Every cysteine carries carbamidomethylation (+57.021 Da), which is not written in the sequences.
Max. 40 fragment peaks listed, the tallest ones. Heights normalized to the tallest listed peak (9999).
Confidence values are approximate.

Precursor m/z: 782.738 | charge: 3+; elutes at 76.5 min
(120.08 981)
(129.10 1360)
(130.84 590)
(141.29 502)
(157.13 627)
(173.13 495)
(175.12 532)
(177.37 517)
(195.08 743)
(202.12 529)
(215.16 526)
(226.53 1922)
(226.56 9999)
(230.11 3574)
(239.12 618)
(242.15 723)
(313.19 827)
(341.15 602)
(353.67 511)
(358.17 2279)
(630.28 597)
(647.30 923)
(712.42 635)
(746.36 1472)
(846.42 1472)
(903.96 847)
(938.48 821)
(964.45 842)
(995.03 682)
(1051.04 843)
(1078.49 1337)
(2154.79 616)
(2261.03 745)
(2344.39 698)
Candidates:
1. TQQLALSLADKVNSMVEQNEK (confidence 90%)
Chemical formula: C98H168N28O36S
Monoisotopic mass: 2345.1897 Da
Share of listed intensity explained: 42%
Backbone bonds with an ion: 8 of 20
From protein: Eukaryotic translation initiation factor 3 subunit C (NIP1, S8FND6)
Position in protein: 762-782
Observed mass: 2345.192 Da
What each peak is:
129.10 → y1-H2O
202.12 → a2
230.11 → b2
313.19 → QLA internal
341.15 → b3-NH3
358.17 → b3
630.28 → y5-NH3
647.30 → y5
746.36 → y6
846.42 → y15(2+)
938.48 → y17(2+)
964.45 → y8
995.03 → y18(2+)
1078.49 → y9

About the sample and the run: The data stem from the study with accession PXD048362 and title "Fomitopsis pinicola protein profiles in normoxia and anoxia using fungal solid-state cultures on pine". The sample is from Fomitopsis pinicola. Digestion of the proteins employed trypsin. The instrument in this experiment was Orbitrap Exploris 480.